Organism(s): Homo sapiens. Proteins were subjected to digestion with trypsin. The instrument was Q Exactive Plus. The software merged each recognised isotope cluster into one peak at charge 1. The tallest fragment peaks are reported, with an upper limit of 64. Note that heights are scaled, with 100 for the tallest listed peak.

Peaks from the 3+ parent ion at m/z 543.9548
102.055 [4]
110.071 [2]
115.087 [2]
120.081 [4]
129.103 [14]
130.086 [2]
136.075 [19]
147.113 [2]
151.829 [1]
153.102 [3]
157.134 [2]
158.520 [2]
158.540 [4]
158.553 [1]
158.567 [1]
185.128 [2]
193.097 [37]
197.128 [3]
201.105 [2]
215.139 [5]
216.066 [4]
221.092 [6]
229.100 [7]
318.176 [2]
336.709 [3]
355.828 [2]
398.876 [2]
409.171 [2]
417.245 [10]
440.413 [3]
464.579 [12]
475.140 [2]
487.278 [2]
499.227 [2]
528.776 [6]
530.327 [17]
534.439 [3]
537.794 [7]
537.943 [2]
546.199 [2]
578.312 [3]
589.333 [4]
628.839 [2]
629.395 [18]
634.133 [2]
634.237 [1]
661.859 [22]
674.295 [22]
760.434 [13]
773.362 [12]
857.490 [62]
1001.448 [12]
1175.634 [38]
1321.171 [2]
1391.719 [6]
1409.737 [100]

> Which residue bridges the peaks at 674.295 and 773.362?
Observed 99.067, residue mass 99.068, matched to valine (V).

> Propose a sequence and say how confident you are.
{"VKDSEDVPMVLVGNK": 0.99}

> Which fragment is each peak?
147.113 y1+ +K, 318.176 y3+ +GN, 417.245 y4+ +V, 530.327 y5+ +L, 629.395 y6+ +V, 760.434 y7+ +M, 857.490 y8+ +P, 674.295 b6+, 773.362 b7+ +V, 1001.448 b9+ +PM, 129.103 y1-H2O+, 130.086 y1-NH3+, 537.943 precursor-H2O+++, 102.055 Imm-E